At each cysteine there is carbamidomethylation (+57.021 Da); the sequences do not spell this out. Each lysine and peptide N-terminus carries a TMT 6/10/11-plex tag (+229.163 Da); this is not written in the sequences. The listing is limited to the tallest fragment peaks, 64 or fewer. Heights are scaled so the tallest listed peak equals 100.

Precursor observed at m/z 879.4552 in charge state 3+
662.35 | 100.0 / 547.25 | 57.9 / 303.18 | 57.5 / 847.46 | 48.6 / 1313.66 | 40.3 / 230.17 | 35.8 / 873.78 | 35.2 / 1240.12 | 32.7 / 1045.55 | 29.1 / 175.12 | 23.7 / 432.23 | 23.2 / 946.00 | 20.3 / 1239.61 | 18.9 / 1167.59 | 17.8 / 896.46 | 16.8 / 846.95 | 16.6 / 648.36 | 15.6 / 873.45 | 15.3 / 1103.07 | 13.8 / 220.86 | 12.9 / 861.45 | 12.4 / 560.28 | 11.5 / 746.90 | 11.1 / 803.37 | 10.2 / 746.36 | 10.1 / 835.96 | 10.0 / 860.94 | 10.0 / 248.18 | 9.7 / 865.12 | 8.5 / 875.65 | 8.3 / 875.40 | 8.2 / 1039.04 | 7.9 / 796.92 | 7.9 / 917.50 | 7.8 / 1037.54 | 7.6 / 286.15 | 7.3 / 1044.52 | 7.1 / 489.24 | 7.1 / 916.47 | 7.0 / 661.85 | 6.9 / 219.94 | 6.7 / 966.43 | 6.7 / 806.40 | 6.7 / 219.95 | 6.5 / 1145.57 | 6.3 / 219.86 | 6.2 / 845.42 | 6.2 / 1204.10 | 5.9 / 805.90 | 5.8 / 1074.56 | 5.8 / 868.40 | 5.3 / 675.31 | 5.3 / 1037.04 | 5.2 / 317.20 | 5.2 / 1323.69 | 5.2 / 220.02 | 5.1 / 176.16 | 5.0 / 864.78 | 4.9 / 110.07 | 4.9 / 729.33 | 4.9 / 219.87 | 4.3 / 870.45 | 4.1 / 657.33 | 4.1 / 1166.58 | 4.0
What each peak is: 662.35 is b7²⁺, 547.25 is b3, 303.18 is y2, 1313.66 is y12, 230.17 is intact tag, 873.78 is p-NH3³⁺, 1045.55 is y16²⁺, 175.12 is y1, 432.23 is b2, 946.00 is b13²⁺, 1167.59 is b17²⁺, 896.46 is b12²⁺, 873.45 is p-H2O³⁺, 1103.07 is b16²⁺, 861.45 is b11²⁺ isotope, 560.28 is y5, 803.37 is b5, 746.36 is y6, 835.96 is y13²⁺, 860.94 is b11²⁺, 1039.04 is b14²⁺, 796.92 is b10²⁺, 917.50 is y14²⁺, 1037.54 is y16-NH3²⁺ isotope, 286.15 is y2-NH3, 1044.52 is y9, 489.24 is y4, 916.47 is y8, 966.43 is b6, 1145.57 is y10, 845.42 is y7, 1074.56 is b15²⁺, 675.31 is b4, 1037.04 is y16-NH3²⁺, 317.20 is b1, 1323.69 is b7, 729.33 is y6-NH3, 657.33 is y12²⁺
Best hit: SN(+0.98)DQQYKPATQAVWAGEQR [0.99]
Modified residues: deamidation on N2
Chemical formula: C109[13C]8H180N30[15N]2O37
Precursor mass error: +1.6 ppm
Intensity explained: 71%
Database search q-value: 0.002
Order not shown by the fragments: P8-A9

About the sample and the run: Species: Oceanidesulfovibrio marinus. Conditions of this sample: run type: fraction series; strain: CS1; material: cells. Digestion: trypsin. Fragmentation by HCD; spectra measured on Q Exactive Plus.